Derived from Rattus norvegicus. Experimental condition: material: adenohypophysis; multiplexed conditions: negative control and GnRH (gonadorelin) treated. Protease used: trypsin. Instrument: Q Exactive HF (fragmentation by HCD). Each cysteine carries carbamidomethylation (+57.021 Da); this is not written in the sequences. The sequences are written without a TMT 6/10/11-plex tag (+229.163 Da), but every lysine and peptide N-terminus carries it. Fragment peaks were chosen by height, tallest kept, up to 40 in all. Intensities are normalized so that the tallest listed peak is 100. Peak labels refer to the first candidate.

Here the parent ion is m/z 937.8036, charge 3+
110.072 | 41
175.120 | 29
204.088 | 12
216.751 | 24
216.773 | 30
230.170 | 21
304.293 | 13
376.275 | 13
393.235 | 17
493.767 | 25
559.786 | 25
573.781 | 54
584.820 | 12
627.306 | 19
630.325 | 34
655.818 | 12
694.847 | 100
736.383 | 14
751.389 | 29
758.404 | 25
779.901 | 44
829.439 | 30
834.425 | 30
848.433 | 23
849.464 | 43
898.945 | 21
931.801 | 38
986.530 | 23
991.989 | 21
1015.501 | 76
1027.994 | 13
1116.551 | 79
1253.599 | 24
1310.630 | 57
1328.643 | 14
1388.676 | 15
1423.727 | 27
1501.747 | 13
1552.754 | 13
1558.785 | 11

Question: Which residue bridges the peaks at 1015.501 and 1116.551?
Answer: The difference is 101.050, which corresponds to threonine (T), residue mass 101.048.

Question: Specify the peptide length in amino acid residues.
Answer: It contains 24 residues.

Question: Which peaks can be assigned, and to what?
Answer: 110.07 is Imm-H; 175.12 is y1; 230.17 is intact tag; 393.24 is b1; 493.77 is b7^2+; 573.78 is b8^2+; 627.31 is y12^2+; 630.33 is b9^2+; 655.82 is y13^2+; 694.85 is b10^2+; 736.38 is b5; 751.39 is b11^2+; 758.40 is y7; 779.90 is b12^2+; 829.44 is y8; 848.43 is b13^2+; 849.46 is b6; 898.95 is b14^2+; 931.80 is parent-H2O^3+; 986.53 is b7; 991.99 is b16^2+; 1015.50 is y10; 1116.55 is y11; 1253.60 is y12; 1310.63 is y13; 1388.68 is b10; 1423.73 is y14; 1501.75 is b11; 1552.75 is y15; 1558.79 is b12

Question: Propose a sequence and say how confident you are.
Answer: YQSAGLHCLELGHTGEAGPQAMVR - 0.99

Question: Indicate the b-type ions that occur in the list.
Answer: b1, b5, b6, b7, b8, b9, b10, b11, b12, b13, b14 and b16.

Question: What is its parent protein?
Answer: Phosphoribosylformylglycinamidine synthase (Pfas, D4AB17), residues 967 to 990.

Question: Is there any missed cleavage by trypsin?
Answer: The peptide contains none.

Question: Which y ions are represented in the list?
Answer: y1, y7, y8, y10, y11, y12, y13, y14 and y15.